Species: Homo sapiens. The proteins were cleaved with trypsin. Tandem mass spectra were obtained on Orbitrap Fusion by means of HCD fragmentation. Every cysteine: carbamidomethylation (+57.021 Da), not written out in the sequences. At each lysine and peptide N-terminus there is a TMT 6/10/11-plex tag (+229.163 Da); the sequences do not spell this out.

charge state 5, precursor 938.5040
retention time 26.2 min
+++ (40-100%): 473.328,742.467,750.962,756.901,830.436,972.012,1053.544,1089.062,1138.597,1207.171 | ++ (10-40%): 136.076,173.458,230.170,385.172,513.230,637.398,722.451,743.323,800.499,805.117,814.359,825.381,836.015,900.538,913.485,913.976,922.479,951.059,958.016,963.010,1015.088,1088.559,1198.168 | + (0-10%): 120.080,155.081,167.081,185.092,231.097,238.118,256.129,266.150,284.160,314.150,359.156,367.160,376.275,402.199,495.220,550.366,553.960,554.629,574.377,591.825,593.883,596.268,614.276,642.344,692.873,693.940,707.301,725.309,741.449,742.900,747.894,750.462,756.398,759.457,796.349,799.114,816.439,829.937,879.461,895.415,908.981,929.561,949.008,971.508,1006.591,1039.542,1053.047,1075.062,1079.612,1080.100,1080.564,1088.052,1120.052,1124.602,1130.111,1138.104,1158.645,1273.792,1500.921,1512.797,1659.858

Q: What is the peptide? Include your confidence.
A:
* TEYSDKTTQFPSVYAVPGTEQTEAVGGLSSKPATPK [99%]

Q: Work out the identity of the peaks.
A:
120.08 immonium F
136.08 immonium Y
155.08 int(PG)
167.08 int(PS-H2O)
185.09 int(PS)
230.17 intact tag
231.10 int(TE)
238.12 int(PGT-H2O)
256.13 int(PGT)
266.15 int(PSV-H2O)
284.16 int(PSV)
359.16 int(TEQ)
376.28 y1
385.17 int(PGTE)
473.33 y2
513.23 int(PGTEQ)
550.37 y6++
574.38 y3
591.83 b6++
593.88 y7++
614.28 int(PGTEQT)
637.40 y8++
642.34 b7++
692.87 b8++
693.94 y9++
722.45 y10++
742.47 y5
747.89 b9-H2O++
750.96 y11++
756.90 b9++
800.50 y12++
805.12 y20+++
825.38 b5
830.44 b10++
836.02 y13++
900.54 y14++
922.48 b12++
951.06 y15++
963.01 b13-H2O++
972.01 b13++
1015.09 y16++
1053.54 b14++
1079.61 y17++
1089.06 b15++
1138.60 b16++
1158.65 y19++
1198.17 y20-H2O++
1207.17 y20++
1273.79 y8
1500.92 y11
1512.80 b9
1659.86 b10

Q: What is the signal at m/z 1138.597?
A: Peak m/z 1138.597 -> b16++: the first 16 residues (TEYSDKTTQFPSVYAV), charge 2+.

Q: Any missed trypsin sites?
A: 1 left uncut: after K6.

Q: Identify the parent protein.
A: Calcium-binding tyrosine phosphorylation-regulated protein (CABYR, O75952), residues 113 to 148.